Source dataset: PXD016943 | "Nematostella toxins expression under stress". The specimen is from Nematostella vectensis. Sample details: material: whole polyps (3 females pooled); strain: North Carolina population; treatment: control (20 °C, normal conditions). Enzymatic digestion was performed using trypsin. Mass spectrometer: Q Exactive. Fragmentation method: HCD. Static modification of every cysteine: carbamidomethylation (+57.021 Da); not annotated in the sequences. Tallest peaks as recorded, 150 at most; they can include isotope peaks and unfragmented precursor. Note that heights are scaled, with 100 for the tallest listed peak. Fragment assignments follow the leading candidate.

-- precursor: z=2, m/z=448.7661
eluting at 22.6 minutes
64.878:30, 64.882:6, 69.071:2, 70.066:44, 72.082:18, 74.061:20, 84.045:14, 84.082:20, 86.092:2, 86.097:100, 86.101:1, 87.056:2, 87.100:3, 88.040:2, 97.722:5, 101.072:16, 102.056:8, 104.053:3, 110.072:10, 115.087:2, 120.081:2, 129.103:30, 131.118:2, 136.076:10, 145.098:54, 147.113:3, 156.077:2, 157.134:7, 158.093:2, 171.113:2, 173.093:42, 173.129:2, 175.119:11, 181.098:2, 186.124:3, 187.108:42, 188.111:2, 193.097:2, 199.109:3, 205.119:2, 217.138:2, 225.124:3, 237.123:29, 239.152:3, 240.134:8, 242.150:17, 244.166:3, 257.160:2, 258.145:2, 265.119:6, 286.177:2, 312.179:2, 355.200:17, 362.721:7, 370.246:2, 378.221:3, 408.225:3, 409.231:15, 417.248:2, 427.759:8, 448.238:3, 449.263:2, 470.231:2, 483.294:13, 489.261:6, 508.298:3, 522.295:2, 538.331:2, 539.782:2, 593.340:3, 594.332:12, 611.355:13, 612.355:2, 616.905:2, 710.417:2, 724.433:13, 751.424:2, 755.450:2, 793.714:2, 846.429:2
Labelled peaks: 187.108: y2 | 258.145: y3 | 355.200: y4 | 483.294: y5 | 242.150: y5^2 | 611.355: y6 | 724.433: y7 | 362.721: y7^2 | 173.093: b2 | 286.177: b3 | 710.417: b7 | 240.134: y3-H2O | 594.332: y6-NH3 | 74.061: a1 | 145.098: a2 | 257.160: internal QK | 370.246: internal IQK | 70.066: immonium P | 84.045: immonium Q-NH3 | 84.082: immonium K-NH3 | 86.097: immonium L/I | 101.072: immonium Q | 87.100: immonium L/I+i | 188.111: y2+i | 612.355: y6+i
Peptide candidates:
1. TAIQKPAPA, probability 99%
Calculated mass: 895.5127 Da
Intensity explained: 62%
Cleavages seen: 6 of 8
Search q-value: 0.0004
Protein: thioredoxin-dependent peroxiredoxin (NEMVEDRAFT_v1g198315, A7RK73)
Position in protein: 4-12
Observed mass: 895.518 Da
Order not fixed by the main ion series: T1-A2, P8-A9